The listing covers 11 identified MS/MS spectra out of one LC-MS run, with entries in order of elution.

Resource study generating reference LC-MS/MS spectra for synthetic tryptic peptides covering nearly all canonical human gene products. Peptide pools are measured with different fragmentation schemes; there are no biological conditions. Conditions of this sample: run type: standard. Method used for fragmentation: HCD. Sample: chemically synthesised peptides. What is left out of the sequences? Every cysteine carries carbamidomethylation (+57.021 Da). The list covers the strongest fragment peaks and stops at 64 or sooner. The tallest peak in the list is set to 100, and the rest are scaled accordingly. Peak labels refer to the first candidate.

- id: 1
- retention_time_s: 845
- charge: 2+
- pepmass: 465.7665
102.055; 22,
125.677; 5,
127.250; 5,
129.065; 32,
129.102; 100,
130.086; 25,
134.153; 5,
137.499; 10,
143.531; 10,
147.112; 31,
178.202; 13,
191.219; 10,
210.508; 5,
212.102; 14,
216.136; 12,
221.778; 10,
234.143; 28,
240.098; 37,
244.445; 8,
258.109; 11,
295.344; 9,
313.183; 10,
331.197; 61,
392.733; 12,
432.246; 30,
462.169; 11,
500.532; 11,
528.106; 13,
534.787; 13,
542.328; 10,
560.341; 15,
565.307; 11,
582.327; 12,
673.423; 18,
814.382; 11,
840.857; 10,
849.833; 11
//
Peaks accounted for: y1 = 147.112; y2 = 234.143; y3 = 331.197; y4 = 432.246; y5 = 560.341; y6 = 673.423; b2 = 258.109; y1-H2O = 129.102; y1-NH3 = 130.086; y2-H2O = 216.136; y3-H2O = 313.183; y5-H2O = 542.328; y7-NH3++ = 392.733; b2-H2O = 240.098; b5-H2O = 582.327; a1 = 102.055
Best hit: EQLKTPSK - near certain, 99%
Calculated mass: 929.5182 Da
Observed mass: 929.518 Da

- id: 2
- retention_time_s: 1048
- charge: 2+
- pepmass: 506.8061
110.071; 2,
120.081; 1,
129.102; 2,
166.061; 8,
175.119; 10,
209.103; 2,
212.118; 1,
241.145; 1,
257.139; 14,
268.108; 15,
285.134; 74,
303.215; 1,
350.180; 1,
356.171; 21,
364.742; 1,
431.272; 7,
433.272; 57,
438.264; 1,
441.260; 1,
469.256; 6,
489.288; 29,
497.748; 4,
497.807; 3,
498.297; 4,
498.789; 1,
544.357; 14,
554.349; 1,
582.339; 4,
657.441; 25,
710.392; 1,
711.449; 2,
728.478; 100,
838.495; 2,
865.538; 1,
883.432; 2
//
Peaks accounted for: y1 = 175.119; y2 = 303.215; y3 = 431.272; y4 = 544.357; y5 = 657.441; y6 = 728.478; y6++ = 364.742; y7 = 865.538; y7++ = 433.272; b2 = 285.134; b3 = 356.171; b4 = 469.256; b5 = 582.339; b6 = 710.392; b7 = 838.495; y6-NH3 = 711.449; a2 = 257.139; a4 = 441.260; a5 = 554.349; precursor-NH3++ = 498.297; internal-HA = 209.103; imm. H = 110.071; imm. F = 120.081
Best hit: FHALIQKR - near certain, 99%
Calculated mass: 1011.5978 Da
Observed mass: 1011.598 Da

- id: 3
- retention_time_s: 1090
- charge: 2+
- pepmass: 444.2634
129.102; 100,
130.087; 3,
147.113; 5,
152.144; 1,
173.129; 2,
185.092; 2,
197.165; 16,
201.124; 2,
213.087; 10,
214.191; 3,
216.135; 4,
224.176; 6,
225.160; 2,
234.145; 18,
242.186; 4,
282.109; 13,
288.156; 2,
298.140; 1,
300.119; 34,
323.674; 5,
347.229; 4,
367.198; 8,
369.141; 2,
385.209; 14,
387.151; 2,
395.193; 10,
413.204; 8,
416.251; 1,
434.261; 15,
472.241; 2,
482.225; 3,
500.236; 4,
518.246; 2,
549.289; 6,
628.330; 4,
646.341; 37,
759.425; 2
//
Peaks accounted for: y1 = 147.113; y2 = 234.145; y3 = 347.229; y4 = 434.261; y5 = 549.289; y6 = 646.341; y6++ = 323.674; y7 = 759.425; b2 = 242.186; y1-H2O = 129.102; y1-NH3 = 130.087; y2-H2O = 216.135; y4-H2O = 416.251; y6-H2O = 628.330; b2-H2O = 224.176; b2-NH3 = 225.160; a2 = 214.191; internal-PDS-H2O = 282.109; internal-SIS = 288.156; internal-PDS = 300.119; internal-IPDS = 413.204; internal-PDSIS = 500.236
Best hit: KIPDSISK - near certain, 99%
Calculated mass: 886.5124 Da
Observed mass: 886.512 Da

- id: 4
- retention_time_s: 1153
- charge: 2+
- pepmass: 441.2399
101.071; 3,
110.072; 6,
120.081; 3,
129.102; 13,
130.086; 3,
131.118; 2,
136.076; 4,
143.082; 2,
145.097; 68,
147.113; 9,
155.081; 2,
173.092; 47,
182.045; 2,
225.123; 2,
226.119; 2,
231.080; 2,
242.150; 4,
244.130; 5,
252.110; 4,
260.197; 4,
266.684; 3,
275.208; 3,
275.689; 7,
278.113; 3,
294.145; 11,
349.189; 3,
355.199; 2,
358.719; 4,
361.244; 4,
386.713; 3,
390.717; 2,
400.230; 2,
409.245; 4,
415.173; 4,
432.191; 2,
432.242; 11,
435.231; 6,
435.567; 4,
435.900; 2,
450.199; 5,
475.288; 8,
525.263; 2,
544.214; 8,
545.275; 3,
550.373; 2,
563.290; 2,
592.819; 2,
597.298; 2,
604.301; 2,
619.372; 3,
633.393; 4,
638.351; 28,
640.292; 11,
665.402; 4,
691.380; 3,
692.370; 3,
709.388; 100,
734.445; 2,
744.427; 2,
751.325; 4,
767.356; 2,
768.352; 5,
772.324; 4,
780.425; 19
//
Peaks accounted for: y1 = 147.113; y2 = 260.197; y3 = 361.244; y4 = 475.288; y5 = 638.351; y6 = 709.388; y6++ = 355.199; y7 = 780.425; y7++ = 390.717; b2 = 173.092; b3 = 244.130; y1-H2O = 129.102; y1-NH3 = 130.086; y6-H2O = 691.380; b2-H2O = 155.081; b3-H2O = 226.119; a2 = 145.097; internal-AA = 143.082; internal-YN = 278.113; internal-AYNT = 450.199; imm. Y = 136.076
Best hit: TAAYNTLK - near certain, 99%
Calculated mass: 880.4654 Da
Observed mass: 880.465 Da

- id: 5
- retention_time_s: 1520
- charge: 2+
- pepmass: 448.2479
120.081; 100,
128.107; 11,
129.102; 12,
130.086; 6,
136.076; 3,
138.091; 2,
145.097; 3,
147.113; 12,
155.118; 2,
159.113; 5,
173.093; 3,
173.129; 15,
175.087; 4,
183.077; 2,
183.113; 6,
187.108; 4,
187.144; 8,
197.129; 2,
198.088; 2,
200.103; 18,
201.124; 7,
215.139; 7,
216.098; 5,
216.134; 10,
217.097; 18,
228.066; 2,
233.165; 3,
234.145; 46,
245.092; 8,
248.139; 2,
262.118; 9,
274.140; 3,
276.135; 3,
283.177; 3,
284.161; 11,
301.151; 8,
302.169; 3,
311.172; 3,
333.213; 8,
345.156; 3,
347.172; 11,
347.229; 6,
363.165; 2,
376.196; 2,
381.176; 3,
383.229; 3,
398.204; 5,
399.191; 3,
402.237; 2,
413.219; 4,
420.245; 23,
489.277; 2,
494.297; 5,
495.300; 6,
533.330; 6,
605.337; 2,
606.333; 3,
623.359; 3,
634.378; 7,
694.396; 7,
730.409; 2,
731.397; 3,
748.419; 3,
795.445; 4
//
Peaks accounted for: y1 = 147.113; y2 = 234.145; y3 = 333.213; y4 = 420.245; y5 = 533.330; y6 = 634.378; y7 = 748.419; b2 = 262.118; b3 = 363.165; y1-H2O = 129.102; y1-NH3 = 130.086; y2-H2O = 216.134; y4-H2O = 402.237; y7-H2O = 730.409; y7-NH3 = 731.397; b2-NH3 = 245.092; b3-H2O = 345.156; internal-SV-CO = 159.113; internal-IS-CO = 173.129; internal-IS-H2O = 183.113; internal-SV = 187.108; internal-TI-CO = 187.144; internal-TI-H2O = 197.129; internal-NT-H2O = 198.088; internal-IS = 201.124; internal-TI = 215.139; internal-NT = 216.098; internal-SVS = 274.140; internal-TIS-H2O = 284.161; internal-TIS = 302.169; imm. F = 120.081
Best hit: FNTISVSK - near certain, 99%
Calculated mass: 894.4811 Da
Observed mass: 894.481 Da

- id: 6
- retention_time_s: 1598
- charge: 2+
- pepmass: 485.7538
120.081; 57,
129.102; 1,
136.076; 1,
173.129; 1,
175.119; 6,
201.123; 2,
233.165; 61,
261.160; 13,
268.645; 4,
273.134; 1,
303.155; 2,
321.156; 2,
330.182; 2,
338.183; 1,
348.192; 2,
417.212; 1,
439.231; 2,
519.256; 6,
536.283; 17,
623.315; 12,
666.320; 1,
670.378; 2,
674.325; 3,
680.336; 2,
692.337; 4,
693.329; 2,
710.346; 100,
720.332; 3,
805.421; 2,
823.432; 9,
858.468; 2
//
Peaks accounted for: y1 = 175.119; y2 = 338.183; y3 = 439.231; y4 = 536.283; y4++ = 268.645; y5 = 623.315; y6 = 710.346; y7 = 823.432; b2 = 261.160; b3 = 348.192; y2-NH3 = 321.156; y4-NH3 = 519.256; y5-H2O++ = 303.155; y6-H2O = 692.337; y7-H2O = 805.421; b3-H2O = 330.182; b4-H2O = 417.212; a2 = 233.165; internal-LS-CO = 173.129; internal-LS = 201.123; imm. F = 120.081; imm. Y = 136.076
Best hit: FLSSPTYR - near certain, 99%
Calculated mass: 969.4920 Da
Observed mass: 969.493 Da

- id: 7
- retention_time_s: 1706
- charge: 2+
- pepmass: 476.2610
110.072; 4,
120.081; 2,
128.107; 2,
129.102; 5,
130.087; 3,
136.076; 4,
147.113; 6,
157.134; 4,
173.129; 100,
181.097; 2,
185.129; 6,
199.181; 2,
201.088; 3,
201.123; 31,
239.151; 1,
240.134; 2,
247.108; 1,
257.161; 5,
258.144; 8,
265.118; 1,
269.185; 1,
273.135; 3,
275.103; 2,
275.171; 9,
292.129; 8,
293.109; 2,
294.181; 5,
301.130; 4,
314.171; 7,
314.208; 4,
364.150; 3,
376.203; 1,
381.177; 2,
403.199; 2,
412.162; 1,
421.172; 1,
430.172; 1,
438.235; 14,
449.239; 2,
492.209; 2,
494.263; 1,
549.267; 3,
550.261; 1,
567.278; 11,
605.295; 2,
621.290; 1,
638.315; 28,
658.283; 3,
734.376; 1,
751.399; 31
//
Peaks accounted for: y1 = 147.113; y2 = 275.171; y3 = 438.235; y4 = 567.278; y5 = 638.315; y6 = 751.399; y6++ = 376.203; b2 = 201.123; b3 = 314.208; y1-H2O = 129.102; y1-NH3 = 130.087; y2-H2O = 257.161; y2-NH3 = 258.144; y4-H2O = 549.267; y5-NH3 = 621.290; y6-NH3 = 734.376; a2 = 173.129; internal-LA-CO = 157.134; internal-LA = 185.129; internal-AE = 201.088; internal-YQ = 292.129; internal-LAE = 314.171; internal-AEY = 364.150; internal-EYQ = 421.172; internal-AEYQ = 492.209; imm. Y = 136.076
Best hit: SLLAEYQK - near certain, 99%
Calculated mass: 950.5073 Da
Observed mass: 950.507 Da

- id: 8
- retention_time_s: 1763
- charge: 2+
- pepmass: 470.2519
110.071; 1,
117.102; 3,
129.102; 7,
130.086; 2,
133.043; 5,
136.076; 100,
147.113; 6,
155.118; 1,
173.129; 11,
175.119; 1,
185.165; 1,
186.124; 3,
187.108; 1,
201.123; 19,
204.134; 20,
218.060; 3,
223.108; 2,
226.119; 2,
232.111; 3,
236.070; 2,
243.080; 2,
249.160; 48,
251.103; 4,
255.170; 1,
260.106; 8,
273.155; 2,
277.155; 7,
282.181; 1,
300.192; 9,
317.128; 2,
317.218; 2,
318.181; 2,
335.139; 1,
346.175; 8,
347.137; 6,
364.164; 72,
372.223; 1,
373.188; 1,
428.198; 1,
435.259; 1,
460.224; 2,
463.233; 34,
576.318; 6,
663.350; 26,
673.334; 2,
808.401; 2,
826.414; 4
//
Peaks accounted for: y1 = 147.113; y2 = 204.134; y3 = 364.164; y4 = 463.233; y5 = 576.318; y6 = 663.350; y7 = 826.414; b2 = 277.155; y1-H2O = 129.102; y1-NH3 = 130.086; y2-H2O = 186.124; y2-NH3 = 187.108; y3-NH3 = 347.137; y7-H2O = 808.401; b3-H2O = 346.175; a2 = 249.160; internal-SI-CO = 173.129; internal-SI = 201.123; internal-CG = 218.060; internal-YS-CO = 223.108; internal-VC-CO = 232.111; internal-YS = 251.103; internal-VC = 260.106; internal-SIV-H2O = 282.181; internal-SIV = 300.192; internal-VCG = 317.128; internal-IVC = 373.188; internal-SIVC = 460.224; imm. C(cam) = 133.043; imm. Y = 136.076
Best hit: LYSIVCGK - near certain, 99%
Calculated mass: 938.4895 Da
Observed mass: 938.489 Da

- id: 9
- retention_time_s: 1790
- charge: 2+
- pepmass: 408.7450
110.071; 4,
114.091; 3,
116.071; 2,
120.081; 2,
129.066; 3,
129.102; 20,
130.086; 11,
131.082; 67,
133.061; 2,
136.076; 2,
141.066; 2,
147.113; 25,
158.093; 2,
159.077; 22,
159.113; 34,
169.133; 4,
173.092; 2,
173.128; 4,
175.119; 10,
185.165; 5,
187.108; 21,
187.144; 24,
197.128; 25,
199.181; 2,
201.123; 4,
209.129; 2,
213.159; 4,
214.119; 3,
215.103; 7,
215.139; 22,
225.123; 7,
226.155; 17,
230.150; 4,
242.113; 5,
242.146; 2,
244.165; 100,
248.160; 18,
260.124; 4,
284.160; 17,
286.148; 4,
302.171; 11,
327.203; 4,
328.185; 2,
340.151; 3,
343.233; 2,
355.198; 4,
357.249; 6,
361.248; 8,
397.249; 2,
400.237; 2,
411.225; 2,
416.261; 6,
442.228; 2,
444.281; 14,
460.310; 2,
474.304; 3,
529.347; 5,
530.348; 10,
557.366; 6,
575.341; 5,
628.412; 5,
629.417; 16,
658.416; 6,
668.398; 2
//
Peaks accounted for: y1 = 147.113; y2 = 244.165; y3 = 357.249; y4 = 444.281; y5 = 557.366; y6 = 658.416; b2 = 159.077; b3 = 260.124; y1-H2O = 129.102; y1-NH3 = 130.086; y2-H2O = 226.155; b2-H2O = 141.066; b3-H2O = 242.113; b4-H2O = 355.198; b5-H2O = 442.228; a2 = 131.082; internal-AT = 173.092; internal-LS-CO = 173.128; internal-TL-CO = 187.144; internal-TL-H2O = 197.128; internal-LS = 201.123; internal-TL = 215.139; internal-TLS-H2O = 284.160; internal-TLS = 302.171
Best hit: SATLSLPK - near certain, 99%
Calculated mass: 815.4753 Da
Observed mass: 815.475 Da

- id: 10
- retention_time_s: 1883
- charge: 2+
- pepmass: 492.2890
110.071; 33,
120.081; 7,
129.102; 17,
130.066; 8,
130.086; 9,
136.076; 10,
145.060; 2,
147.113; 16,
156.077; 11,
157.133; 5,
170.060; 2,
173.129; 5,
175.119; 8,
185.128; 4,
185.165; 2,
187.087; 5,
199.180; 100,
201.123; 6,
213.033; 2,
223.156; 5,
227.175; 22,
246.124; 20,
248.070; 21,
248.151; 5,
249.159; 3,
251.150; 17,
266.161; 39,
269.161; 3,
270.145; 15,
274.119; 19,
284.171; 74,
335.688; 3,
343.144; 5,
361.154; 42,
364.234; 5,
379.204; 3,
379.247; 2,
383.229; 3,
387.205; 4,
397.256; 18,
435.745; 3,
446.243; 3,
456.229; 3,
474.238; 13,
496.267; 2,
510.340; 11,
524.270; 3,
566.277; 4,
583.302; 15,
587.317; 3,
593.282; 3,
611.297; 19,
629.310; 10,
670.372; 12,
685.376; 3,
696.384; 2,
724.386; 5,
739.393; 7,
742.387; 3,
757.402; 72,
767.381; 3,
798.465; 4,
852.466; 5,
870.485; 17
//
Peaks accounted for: y1 = 147.113; y2 = 284.171; y3 = 397.256; y4 = 510.340; y5 = 670.372; y5++ = 335.688; y6 = 757.402; y6++ = 379.204; y7 = 870.485; y7++ = 435.745; b2 = 227.175; b4 = 474.238; b5 = 587.317; y1-H2O = 129.102; y1-NH3 = 130.086; y2-H2O = 266.161; y3-H2O = 379.247; y6-H2O = 739.393; b4-H2O = 456.229; a2 = 199.180; a4 = 446.243; internal-LS-CO = 173.129; internal-LS = 201.123; internal-LH-CO = 223.156; internal-SC = 248.070; internal-LH = 251.150; internal-LSC-H2O = 343.144; internal-LSC = 361.154; internal-LLH = 364.234; internal-CLL = 387.205; imm. H = 110.071
Best hit: LLSCLLHK - near certain, 99%
Calculated mass: 982.5634 Da
Observed mass: 982.563 Da

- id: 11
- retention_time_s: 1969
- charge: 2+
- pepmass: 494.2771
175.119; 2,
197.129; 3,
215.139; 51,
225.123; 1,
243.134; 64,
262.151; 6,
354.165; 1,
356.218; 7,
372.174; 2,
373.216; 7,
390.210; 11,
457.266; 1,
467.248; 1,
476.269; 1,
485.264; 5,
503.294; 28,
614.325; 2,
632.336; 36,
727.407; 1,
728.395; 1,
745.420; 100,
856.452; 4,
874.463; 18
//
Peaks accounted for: y1 = 175.119; y2 = 262.151; y3 = 390.210; y4 = 503.294; y5 = 632.336; y6 = 745.420; y6++ = 373.216; y7 = 874.463; b2 = 243.134; b3 = 356.218; b4 = 485.264; y5-H2O = 614.325; y6-H2O = 727.407; y6-NH3 = 728.395; y7-H2O = 856.452; b2-H2O = 225.123; b4-H2O = 467.248; a2 = 215.139; a4 = 457.266; internal-ELE-H2O = 354.165; internal-ELE = 372.174
Best hit: LELELQSR - near certain, 99%
Calculated mass: 986.5397 Da
Observed mass: 986.540 Da